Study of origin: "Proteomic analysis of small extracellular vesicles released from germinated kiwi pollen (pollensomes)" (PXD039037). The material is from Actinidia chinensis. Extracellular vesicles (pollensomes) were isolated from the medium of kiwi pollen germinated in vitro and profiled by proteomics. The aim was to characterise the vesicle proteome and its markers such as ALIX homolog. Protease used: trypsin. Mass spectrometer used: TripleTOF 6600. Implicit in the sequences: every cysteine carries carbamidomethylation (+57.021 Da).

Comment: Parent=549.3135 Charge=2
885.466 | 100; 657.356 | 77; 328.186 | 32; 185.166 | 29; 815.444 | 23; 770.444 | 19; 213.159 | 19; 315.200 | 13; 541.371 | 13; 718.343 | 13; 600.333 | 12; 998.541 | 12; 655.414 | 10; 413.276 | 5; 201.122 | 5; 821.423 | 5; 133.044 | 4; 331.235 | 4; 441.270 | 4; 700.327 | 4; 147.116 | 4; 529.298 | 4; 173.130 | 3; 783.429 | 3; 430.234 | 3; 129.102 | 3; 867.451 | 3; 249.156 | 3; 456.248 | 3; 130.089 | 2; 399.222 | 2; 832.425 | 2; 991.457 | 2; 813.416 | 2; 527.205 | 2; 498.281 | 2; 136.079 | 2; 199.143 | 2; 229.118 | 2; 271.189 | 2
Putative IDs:
1) VLDIGAVDPAK (99%)
Modifications: none
Chemical formula: C49H84N12O16
Monoisotopic mass: 1096.6128 Da
Precursor error: -0.3 ppm
Explained intensity: 77%
Backbone bonds with an ion: 8 of 10
Observed mass: 1096.612 Da
Assignments:
885.466 | 100 = y9; 657.356 | 77 = y7; 328.186 | 32 = b3; 185.166 | 29 = a2; 815.444 | 23 = unknown; 770.444 | 19 = y8; 213.159 | 19 = b2; 315.200 | 13 = y3; 541.371 | 13 = unknown; 718.343 | 13 = unknown; 600.333 | 12 = y6; 998.541 | 12 = y10; 655.414 | 10 = unknown; 413.276 | 5 = a4; 201.122 | 5 = y2-NH3; 821.423 | 5 = unknown; 133.044 | 4 = unknown; 331.235 | 4 = unknown; 441.270 | 4 = b4; 700.327 | 4 = unknown; 147.116 | 4 = unknown; 529.298 | 4 = y5; 173.130 | 3 = unknown; 783.429 | 3 = b8; 430.234 | 3 = y4; 129.102 | 3 = y1-H2O; 867.451 | 3 = y9-H2O; 249.156 | 3 = unknown; 456.248 | 3 = unknown; 130.089 | 2 = y1-NH3; 399.222 | 2 = internal-LDIG; 832.425 | 2 = unknown; 991.457 | 2 = unknown; 813.416 | 2 = unknown; 527.205 | 2 = unknown; 498.281 | 2 = unknown; 136.079 | 2 = unknown; 199.143 | 2 = unknown; 229.118 | 2 = internal-LD; 271.189 | 2 = unknown
Apparently also in the isolation window: MKELESICNPIIAK/3 at m/z 549.29, with 331.235: y3; 541.371: y5; 655.414: y6; 718.343: b6; 815.444: y7; 991.457: b8